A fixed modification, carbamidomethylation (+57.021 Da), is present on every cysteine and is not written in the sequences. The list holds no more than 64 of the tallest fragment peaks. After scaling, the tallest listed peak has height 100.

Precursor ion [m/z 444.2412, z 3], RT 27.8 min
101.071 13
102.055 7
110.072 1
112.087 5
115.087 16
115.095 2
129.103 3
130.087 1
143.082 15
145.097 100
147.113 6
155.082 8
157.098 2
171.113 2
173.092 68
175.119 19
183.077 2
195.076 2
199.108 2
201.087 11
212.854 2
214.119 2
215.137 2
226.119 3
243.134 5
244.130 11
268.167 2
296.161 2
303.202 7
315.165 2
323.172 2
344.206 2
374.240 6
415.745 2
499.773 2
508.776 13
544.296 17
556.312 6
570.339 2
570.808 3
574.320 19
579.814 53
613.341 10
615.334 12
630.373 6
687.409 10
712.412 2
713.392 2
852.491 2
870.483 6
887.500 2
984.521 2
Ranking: {"TAAAEGTVGELRR": "99%"}
Modifications: none; Bond coverage: 8 of 12; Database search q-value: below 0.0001
Annotated peaks: 102.055: immonium E, 112.087: immonium R-NH3, 115.087: internal AA-CO, 129.103: internal VG-CO, 143.082: internal AA, 145.097: a2, 155.082: b2-H2O, 157.098: internal VG, 173.092: b2, 175.119: y1, 183.077: internal AE-H2O, 201.087: internal AE, 214.119: internal AAA, 215.137: internal EL-CO, 226.119: b3-H2O, 243.134: internal EL, 244.130: b3, 315.165: b4, 415.745: y7²⁺, 499.773: y9-H2O²⁺, 508.776: y9²⁺, 544.296: y10²⁺, 570.808: y11-H2O²⁺, 579.814: y11²⁺, 613.341: y5-NH3, 615.334: y12²⁺, 630.373: y5, 712.412: y6-NH3, 870.483: y8-NH3, 887.500: y8

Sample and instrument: Taxon: Microbacterium sp. Sample conditions: strain: Viu2A. Digestion: trypsin. Acquisition instrument: Q Exactive HF.